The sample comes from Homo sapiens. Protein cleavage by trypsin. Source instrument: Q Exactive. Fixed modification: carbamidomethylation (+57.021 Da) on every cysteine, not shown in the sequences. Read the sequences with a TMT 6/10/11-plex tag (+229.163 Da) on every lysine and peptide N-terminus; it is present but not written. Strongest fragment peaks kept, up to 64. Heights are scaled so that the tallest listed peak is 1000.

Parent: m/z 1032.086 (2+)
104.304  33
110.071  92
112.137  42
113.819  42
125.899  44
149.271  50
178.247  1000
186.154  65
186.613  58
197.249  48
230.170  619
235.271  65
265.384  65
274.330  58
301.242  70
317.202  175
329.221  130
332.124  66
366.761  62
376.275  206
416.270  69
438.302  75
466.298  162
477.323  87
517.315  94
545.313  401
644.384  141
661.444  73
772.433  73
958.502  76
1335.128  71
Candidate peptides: {"SVEVQGETETIIATK": "99%"}
Mods: only the fixed ones
Formula: C84[13C]8H157N19[15N]2O31
Theoretical neutral mass: 2062.1563 Da
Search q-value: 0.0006
Organism: Homo sapiens
Neutral mass: 2062.157 Da
Ions assigned:
m/z 376.275: y1+ +K
m/z 477.323: y2+ +T
m/z 661.444: y4+ +IA
m/z 317.202: b1+ +S
m/z 416.270: b2+ +V
m/z 545.313: b3+ +E
m/z 644.384: b4+ +V
m/z 772.433: b5+ +Q
m/z 958.502: b7+ +GE
m/z 517.315: a3+
m/z 230.170: cleaved tag